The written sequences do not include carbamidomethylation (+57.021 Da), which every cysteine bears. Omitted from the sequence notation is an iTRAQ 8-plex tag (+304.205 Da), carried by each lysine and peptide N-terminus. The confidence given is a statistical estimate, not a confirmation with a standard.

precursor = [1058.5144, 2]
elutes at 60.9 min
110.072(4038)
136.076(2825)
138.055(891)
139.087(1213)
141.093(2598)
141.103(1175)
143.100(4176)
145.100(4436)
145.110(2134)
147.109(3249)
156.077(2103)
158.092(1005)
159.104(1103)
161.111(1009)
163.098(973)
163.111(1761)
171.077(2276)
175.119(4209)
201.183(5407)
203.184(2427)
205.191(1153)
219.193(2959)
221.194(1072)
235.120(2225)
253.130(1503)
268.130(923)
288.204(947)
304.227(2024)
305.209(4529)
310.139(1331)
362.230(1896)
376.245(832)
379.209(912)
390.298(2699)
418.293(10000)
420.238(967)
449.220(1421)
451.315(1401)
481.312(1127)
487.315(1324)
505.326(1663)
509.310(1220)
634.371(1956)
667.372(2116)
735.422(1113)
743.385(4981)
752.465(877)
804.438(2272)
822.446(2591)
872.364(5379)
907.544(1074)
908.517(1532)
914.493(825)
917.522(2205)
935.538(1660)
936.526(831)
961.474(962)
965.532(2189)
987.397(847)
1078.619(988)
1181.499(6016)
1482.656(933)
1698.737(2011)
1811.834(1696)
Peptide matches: none found

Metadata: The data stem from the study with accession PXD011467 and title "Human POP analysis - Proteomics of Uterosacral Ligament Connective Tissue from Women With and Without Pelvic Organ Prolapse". organism=Homo sapiens. Sample conditions: material: uterosacral ligament connective tissue. Enzymatic digestion was performed using trypsin. The mass spectrometer was Q Exactive.